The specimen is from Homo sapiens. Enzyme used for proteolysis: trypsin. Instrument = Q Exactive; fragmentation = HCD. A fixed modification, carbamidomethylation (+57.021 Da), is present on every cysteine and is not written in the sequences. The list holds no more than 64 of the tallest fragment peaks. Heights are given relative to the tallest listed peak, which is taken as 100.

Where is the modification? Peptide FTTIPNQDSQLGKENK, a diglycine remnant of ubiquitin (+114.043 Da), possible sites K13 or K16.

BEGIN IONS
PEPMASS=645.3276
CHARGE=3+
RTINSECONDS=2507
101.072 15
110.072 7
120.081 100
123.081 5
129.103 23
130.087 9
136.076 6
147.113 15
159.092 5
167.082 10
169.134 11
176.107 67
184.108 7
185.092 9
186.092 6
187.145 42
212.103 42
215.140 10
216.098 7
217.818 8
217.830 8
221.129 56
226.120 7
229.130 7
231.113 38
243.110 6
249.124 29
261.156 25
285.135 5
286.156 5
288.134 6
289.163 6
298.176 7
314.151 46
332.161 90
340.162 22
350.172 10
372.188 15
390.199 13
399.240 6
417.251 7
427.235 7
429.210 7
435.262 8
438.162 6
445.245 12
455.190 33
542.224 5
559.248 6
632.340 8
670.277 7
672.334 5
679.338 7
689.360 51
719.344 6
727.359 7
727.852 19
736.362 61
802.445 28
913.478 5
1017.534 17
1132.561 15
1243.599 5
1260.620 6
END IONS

site: K13 | peptide: FTTIPNQDSQLGK[GG]ENK. Judged by y1+ at 147.113 and y3+ at 390.199, the fit is to K13 and not to K16.

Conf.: 99%
Ion assignments: Imm-F at 120.081, b3-H2O+ at 332.161, y12++ at 736.362, a2+ at 221.129, y5+ at 689.360, int TI-CO at 187.145, int PN at 212.103, b2-H2O+ at 231.113, int PNQD at 455.190, b2+ at 249.124, y6+ at 802.445, y2+ at 261.156, y1-H2O+ at 129.103, int PNQ at 340.162, y12-NH3++ at 727.852, y8+ at 1017.534, y3-H2O+ at 372.188, Imm-Q at 101.072, y1+ at 147.113, y9+ at 1132.561, y3+ at 390.199, b4-H2O+ at 445.245, int TI at 215.140, b3+ at 350.172, y1-NH3+ at 130.087, y4+ at 632.340, y12-H2O++ at 727.359, int PN-CO at 184.108, int PNQDSQ at 670.277, int GK[GG]E at 429.210, int SQ at 216.098, y10+ at 1260.620, int NQ at 243.110, y7-NH3+ at 913.478, int PNQDS at 542.224, y10-NH3+ at 1243.599, y5-NH3+ at 672.334